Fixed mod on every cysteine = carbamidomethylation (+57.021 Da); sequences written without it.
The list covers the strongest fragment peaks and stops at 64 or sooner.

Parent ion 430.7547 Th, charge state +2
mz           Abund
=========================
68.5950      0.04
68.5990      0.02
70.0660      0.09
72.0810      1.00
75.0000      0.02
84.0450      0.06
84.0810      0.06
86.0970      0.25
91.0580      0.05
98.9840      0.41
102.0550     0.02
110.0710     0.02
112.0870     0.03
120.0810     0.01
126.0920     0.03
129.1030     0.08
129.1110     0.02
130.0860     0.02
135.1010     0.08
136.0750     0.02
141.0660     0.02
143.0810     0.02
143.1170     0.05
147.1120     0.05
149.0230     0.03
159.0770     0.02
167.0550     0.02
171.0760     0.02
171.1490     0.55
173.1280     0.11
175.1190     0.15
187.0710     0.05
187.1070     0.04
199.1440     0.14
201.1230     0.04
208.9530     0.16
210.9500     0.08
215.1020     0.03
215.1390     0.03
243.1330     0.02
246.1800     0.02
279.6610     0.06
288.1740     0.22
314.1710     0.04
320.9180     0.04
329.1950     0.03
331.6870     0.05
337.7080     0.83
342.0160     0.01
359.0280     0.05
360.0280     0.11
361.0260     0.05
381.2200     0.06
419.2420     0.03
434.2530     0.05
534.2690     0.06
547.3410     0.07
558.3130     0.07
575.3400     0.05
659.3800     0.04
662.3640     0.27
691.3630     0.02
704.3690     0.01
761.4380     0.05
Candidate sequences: {"VVDIMRK": "98%"}
Share of listed intensity explained: 45%
Precursor neutral mass: 859.495 Da
Residues whose order the peaks leave open: M5-R6
Matched peaks: immonium V at 72.08; immonium K-NH3 at 84.08; immonium L/I at 86.10; immonium R-NH3 at 112.09; y1-H2O at 129.10; y1-NH3 at 130.09; y1 at 147.11; a2 at 171.15; internal VD-CO at 187.11; b2 at 199.14; internal VD at 215.10; b3 at 314.17; y5^2 at 331.69; y6^2 at 381.22; y3 at 434.25; y4 at 547.34; y5 at 662.36; y6 at 761.44

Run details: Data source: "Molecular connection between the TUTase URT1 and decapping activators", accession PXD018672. Organism(s): Arabidopsis thaliana. For digestion, trypsin was used.